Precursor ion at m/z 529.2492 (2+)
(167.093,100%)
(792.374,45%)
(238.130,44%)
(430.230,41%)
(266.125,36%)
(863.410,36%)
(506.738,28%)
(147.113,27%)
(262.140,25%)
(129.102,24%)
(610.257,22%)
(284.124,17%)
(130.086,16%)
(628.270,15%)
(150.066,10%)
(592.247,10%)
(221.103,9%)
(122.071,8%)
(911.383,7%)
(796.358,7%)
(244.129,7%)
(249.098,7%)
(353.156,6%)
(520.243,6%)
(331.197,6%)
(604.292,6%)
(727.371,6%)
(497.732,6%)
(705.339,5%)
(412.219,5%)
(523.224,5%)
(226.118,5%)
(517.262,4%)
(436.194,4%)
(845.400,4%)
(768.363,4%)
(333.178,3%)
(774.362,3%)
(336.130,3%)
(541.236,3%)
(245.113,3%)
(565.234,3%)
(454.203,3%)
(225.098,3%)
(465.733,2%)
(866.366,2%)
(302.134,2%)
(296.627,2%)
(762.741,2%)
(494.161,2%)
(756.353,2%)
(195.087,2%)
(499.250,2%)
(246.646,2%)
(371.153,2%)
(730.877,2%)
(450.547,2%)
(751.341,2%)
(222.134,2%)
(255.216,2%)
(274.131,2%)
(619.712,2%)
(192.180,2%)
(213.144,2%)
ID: H(cam)ASTSSPADK (low, 50%); else (cam)-HASTSSPADK (low, 40%)
Peak annotations under the best match:
mz,ion
129.102,y1-H2O
130.086,y1-NH3
147.113,y1
167.093,a1
238.130,a2
244.129,y2-H2O
245.113,y2-NH3
262.140,y2
266.125,b2
284.124,int(PAD)
333.178,y3
353.156,b3
371.153,int(SPAD)
412.219,y4-H2O
430.230,y4
436.194,b4-H2O
454.203,b4
499.250,y5-H2O
517.262,y5
520.243,prec-H2O++
523.224,b5-H2O
541.236,b5
604.292,y6
610.257,b6-H2O
628.270,b6
705.339,y7
768.363,a8
774.362,y8-H2O
792.374,y8
796.358,b8
845.400,y9-H2O
863.410,y9
911.383,b9

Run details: The digesting enzyme was trypsin. Fragment spectra were generated by HCD and measured on Orbitrap Exploris 480.